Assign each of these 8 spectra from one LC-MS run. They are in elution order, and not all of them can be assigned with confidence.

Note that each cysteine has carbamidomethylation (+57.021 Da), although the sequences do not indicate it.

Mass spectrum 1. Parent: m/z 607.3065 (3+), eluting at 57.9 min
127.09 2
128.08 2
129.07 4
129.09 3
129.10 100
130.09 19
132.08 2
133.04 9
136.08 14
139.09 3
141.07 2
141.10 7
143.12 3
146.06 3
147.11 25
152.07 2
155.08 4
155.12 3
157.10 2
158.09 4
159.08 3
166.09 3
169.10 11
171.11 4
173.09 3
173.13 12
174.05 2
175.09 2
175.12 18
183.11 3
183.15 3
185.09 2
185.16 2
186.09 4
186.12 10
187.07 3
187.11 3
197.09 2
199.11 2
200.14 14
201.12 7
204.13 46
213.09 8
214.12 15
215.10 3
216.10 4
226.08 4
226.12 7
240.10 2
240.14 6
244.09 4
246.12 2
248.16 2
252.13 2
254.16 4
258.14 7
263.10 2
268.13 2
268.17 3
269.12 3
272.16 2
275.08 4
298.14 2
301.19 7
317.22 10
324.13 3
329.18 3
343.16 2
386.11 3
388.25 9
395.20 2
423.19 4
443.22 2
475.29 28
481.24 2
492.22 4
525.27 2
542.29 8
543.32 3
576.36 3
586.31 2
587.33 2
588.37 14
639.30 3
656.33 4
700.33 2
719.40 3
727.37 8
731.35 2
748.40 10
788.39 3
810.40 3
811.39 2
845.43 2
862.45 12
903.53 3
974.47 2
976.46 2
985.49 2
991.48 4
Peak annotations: [(147.11, "y1"), (204.13, "y2"), (317.22, "y3"), (388.25, "y4"), (475.29, "y5"), (588.37, "y6"), (748.40, "y7"), (862.45, "y8"), (991.48, "y9"), (639.30, "y12²⁺"), (200.14, "b2"), (329.18, "b3"), (443.22, "b4"), (542.29, "b5"), (656.33, "b6"), (727.37, "b7"), (129.10, "y1-H2O"), (130.09, "y1-NH3"), (186.12, "y2-H2O"), (187.11, "y2-NH3"), (845.43, "y8-NH3"), (974.47, "y9-NH3"), (183.11, "b2-NH3"), (525.27, "b5-NH3"), (811.39, "b8-NH3"), (301.19, "a3"), (343.16, "internal-ENV"), (133.04, "imm(C(cam))")]
Sequences that fit:
  AKENVNATENCISAIGK at M+1, probability 99%

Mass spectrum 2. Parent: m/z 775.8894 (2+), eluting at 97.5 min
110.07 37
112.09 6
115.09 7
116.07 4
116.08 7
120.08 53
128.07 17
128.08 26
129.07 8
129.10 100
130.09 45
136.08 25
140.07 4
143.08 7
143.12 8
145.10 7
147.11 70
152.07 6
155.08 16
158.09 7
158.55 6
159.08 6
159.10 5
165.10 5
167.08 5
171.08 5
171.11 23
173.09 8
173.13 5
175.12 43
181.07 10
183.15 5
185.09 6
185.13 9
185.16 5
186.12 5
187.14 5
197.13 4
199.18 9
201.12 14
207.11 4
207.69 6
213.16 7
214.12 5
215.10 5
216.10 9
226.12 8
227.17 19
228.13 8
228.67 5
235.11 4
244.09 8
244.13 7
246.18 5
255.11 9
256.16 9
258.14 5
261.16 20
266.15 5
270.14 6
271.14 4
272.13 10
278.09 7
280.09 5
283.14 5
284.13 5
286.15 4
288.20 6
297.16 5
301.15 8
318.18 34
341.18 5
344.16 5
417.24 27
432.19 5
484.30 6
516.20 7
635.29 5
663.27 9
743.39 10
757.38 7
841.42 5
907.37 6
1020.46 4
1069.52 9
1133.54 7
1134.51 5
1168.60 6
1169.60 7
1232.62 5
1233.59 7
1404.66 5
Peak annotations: [(147.11, "y1"), (261.16, "y2"), (318.18, "y3"), (417.24, "y4"), (272.13, "b2"), (516.20, "b4"), (663.27, "b5"), (907.37, "b7"), (1020.46, "b8"), (1133.54, "b9"), (1232.62, "b10"), (129.10, "y1-H2O"), (130.09, "y1-NH3"), (244.13, "y2-NH3"), (301.15, "y3-NH3"), (255.11, "b2-NH3"), (1168.60, "b10-CH4SO"), (743.39, "prec-CH4SO²⁺"), (271.14, "internal-VGN"), (112.09, "imm(R-NH3)"), (120.08, "imm(F)"), (1169.60, "b10-CH4SO 13C")]
Sequences that fit:
  DRDEFPM[Oxidation]ILVGNK at M+1, probability 95%

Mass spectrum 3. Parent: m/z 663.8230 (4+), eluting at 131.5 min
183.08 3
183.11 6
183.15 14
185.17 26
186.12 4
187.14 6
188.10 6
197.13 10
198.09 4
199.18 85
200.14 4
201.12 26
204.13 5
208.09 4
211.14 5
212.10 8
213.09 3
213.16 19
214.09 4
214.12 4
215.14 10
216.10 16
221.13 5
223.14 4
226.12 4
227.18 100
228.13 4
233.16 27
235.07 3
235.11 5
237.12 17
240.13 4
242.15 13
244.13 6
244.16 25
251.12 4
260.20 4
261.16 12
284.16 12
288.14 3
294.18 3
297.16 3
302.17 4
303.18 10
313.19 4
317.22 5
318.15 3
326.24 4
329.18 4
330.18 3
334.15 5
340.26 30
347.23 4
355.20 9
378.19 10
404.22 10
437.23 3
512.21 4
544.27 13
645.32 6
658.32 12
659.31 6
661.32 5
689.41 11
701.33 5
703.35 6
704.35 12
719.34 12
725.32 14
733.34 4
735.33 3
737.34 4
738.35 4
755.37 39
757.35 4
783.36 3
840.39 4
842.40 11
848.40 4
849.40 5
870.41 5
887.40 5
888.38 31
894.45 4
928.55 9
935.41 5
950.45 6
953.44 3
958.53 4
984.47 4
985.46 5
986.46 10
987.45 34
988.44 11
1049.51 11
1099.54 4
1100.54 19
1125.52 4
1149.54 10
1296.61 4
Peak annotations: [(244.16, "y2"), (244.13, "y5²⁺"), (544.27, "y6"), (658.32, "y7"), (755.37, "y8"), (378.19, "y8²⁺"), (842.40, "y9"), (935.41, "b9"), (1149.54, "b11"), (1296.61, "b12"), (849.40, "b15²⁺"), (355.20, "y3-H2O"), (738.35, "y8-NH3"), (733.34, "b13-NH3²⁺"), (783.36, "b14-H2O²⁺"), (840.39, "b15-H2O²⁺"), (235.11, "a2"), (659.31, "prec-H2O⁴⁺")]
Sequences that fit:
  FN[Deamidated]GGGHINHTIFWTNLSPNGGGEPK, probability 70%
  FNGGGHIN[Deamidated]HTIFWTNLSPNGGGEPK, probability 20%
The doubt is over which residue is modified.

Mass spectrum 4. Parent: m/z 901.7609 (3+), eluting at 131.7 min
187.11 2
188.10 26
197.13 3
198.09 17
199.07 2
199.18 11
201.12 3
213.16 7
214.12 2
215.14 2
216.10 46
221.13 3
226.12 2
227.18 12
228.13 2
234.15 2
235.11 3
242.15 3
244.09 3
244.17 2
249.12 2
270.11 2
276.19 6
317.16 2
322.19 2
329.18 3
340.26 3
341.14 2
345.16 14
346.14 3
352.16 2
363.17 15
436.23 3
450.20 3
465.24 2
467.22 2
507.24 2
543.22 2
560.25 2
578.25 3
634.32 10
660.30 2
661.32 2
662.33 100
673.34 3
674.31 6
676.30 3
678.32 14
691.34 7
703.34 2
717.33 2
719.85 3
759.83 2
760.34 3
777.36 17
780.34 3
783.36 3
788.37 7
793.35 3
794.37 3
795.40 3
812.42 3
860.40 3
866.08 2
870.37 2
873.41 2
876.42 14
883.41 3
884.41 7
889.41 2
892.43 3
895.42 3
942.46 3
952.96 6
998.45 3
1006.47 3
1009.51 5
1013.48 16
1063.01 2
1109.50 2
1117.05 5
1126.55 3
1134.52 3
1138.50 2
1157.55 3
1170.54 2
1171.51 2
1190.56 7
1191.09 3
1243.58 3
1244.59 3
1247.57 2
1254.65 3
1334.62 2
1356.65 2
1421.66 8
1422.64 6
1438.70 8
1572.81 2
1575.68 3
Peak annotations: none made
Sequences that fit: unassigned

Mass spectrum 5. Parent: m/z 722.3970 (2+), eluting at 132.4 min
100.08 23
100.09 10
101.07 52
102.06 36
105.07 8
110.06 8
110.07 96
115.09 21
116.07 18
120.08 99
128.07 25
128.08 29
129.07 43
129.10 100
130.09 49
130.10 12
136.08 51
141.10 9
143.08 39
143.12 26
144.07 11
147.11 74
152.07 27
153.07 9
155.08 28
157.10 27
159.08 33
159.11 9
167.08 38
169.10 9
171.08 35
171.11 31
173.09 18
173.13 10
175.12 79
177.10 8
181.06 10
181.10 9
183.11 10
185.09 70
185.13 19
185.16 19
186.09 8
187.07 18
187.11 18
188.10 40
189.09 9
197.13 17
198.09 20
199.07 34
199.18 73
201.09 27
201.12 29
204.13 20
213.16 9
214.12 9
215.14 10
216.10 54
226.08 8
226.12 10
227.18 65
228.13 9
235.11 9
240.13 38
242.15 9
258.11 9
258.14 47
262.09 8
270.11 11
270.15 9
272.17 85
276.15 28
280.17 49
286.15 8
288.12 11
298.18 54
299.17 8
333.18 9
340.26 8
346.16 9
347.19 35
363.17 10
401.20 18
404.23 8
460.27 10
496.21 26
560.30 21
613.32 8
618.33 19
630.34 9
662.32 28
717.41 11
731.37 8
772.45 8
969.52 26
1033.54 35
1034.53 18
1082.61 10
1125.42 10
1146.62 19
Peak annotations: [(147.11, "y1"), (276.15, "y2"), (333.18, "y3"), (560.30, "y5"), (772.45, "y7"), (1033.54, "y10"), (1146.62, "y11"), (185.09, "b2"), (298.18, "b3"), (129.10, "y1-H2O"), (130.09, "y1-NH3"), (258.14, "y2-H2O"), (167.08, "b2-H2O"), (280.17, "b3-H2O"), (157.10, "a2"), (228.13, "internal-LGG"), (262.09, "internal-GGM[Oxidation]"), (102.06, "imm(E)")]
Sequences that fit:
  PSILGGM[Oxidation]IVNIGEK, probability 99%

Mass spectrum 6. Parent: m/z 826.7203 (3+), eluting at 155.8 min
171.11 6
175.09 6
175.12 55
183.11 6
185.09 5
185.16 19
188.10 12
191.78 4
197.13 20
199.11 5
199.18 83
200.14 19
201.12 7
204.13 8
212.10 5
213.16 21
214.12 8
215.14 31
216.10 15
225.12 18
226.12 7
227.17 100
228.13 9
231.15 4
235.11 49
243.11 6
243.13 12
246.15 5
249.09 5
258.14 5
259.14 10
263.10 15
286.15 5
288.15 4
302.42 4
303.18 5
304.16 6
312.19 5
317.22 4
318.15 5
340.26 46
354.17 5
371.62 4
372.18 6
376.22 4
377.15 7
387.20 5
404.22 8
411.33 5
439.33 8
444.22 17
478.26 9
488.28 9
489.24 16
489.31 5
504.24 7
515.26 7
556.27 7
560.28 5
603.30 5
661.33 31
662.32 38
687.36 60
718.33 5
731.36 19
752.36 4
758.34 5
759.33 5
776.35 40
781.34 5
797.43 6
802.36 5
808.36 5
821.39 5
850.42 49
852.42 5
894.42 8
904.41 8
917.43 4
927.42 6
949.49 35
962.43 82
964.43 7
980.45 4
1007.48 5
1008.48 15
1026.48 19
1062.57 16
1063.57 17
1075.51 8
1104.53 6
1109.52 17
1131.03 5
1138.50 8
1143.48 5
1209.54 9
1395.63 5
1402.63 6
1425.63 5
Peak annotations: [(175.12, "y1"), (304.16, "y2"), (489.24, "y4"), (560.28, "y5"), (661.33, "y6"), (776.35, "y7"), (962.43, "y8"), (1075.51, "y9"), (243.13, "b2"), (372.18, "b3"), (927.42, "b8"), (1026.48, "b9"), (1402.63, "b12"), (286.15, "y2-H2O"), (758.34, "y7-H2O"), (759.33, "y7-NH3"), (225.12, "b2-H2O"), (354.17, "b3-H2O"), (1008.48, "b9-H2O"), (1109.52, "b10-H2O"), (215.14, "a2"), (377.15, "internal-TM[Oxidation]Q")]
Sequences that fit:
  ELEVDGHFVTM[Oxidation]QIWDTAGQER at M+1, probability 99%

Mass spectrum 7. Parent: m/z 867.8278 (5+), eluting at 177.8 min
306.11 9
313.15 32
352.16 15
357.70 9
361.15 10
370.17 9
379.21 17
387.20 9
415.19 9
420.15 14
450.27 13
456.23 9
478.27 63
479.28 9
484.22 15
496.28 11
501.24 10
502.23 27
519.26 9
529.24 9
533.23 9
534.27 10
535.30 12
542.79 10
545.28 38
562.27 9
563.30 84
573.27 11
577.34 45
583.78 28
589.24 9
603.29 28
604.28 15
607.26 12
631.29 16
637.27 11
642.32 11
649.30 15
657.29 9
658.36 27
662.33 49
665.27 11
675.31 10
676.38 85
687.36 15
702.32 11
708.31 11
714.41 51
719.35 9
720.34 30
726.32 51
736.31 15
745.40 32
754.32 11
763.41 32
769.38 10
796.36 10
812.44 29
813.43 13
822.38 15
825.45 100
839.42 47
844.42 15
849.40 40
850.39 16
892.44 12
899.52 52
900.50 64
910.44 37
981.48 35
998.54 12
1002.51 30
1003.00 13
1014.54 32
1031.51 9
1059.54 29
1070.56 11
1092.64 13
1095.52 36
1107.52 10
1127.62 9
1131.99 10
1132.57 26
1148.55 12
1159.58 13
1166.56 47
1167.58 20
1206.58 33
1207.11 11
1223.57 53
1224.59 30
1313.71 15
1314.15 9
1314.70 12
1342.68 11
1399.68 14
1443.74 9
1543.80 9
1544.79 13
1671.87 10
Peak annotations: [(379.21, "y3"), (478.27, "y4"), (577.34, "y5"), (714.41, "y6"), (357.70, "y6²⁺"), (899.52, "y8"), (450.27, "y8²⁺"), (1014.54, "y9"), (1127.62, "y10"), (1313.71, "y11"), (1543.80, "y13"), (1671.87, "y14"), (1002.51, "y17²⁺"), (1132.57, "y19²⁺"), (1399.68, "y24²⁺"), (563.30, "b6"), (676.38, "b7"), (763.41, "b8"), (910.44, "b9"), (981.48, "b10"), (1095.52, "b11"), (1166.56, "b12"), (583.78, "b12²⁺"), (1223.57, "b13"), (545.28, "b6-H2O"), (658.36, "b7-H2O"), (745.40, "b8-H2O"), (892.44, "b9-H2O"), (1148.55, "b12-H2O"), (1159.58, "b13-CH4SO"), (603.29, "b13-H2O²⁺"), (535.30, "a6"), (306.11, "internal-SM[Oxidation]A"), (313.15, "internal-PNT"), (370.17, "internal-GPNT"), (420.15, "internal-SM[Oxidation]AN")]
Sequences that fit:
  HTGPGILSM[Oxidation]ANAGPNTN[Deamidated]GSQFFICTAKTEWLDGKHVVFGR at M+2, probability 70%
  HTGPGILSM[Oxidation]ANAGPNTNGSQFFICTAKTEWLDGKHVVFGR at M+3, probability 10%
  HTGPGILSM[Oxidation]ANAGPNTNGSQ[Deamidated]FFICTAKTEWLDGKHVVFGR at M+2, probability 5%
  other, probability 15%
A deamidated peptide is hard to tell from a heavier isotope of the unmodified one.

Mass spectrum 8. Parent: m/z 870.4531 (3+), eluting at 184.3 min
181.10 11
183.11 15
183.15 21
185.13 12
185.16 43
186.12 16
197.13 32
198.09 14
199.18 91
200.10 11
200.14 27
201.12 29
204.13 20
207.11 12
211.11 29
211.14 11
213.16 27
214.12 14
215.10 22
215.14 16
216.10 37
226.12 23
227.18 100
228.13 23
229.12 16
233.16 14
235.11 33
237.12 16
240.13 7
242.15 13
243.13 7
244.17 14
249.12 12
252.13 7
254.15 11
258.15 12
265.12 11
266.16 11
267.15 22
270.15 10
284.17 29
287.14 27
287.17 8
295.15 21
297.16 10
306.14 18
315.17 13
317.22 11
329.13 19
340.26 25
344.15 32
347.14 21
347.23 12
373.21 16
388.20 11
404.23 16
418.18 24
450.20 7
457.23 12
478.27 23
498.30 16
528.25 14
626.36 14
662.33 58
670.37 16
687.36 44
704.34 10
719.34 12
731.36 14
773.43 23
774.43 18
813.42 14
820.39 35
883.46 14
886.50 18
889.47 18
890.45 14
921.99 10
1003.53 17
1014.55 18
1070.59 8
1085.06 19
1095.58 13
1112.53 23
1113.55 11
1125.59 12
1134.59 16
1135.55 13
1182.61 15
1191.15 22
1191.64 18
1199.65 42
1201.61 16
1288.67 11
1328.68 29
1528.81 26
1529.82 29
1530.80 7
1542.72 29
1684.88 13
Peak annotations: [(284.17, "y2"), (498.30, "y4"), (626.36, "y5"), (773.43, "y6"), (886.50, "y7"), (1199.65, "y10"), (1328.68, "y11"), (1528.81, "y13"), (1684.88, "y15"), (921.99, "y17²⁺"), (1095.58, "y20²⁺"), (347.14, "b3"), (418.18, "b4"), (266.16, "y2-H2O"), (267.15, "y2-NH3"), (1125.59, "y9-NH3"), (1182.61, "y10-NH3"), (329.13, "b3-H2O"), (1529.82, "y13 13C")]
Sequences that fit:
  MSQAYAISAGVSLEGQQLFQTIHK at M+2, probability 99%

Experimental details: The sample derives from Taeniopygia guttata. Enzymatic digestion was performed using trypsin. Which instrument and fragmentation? Q Exactive and HCD.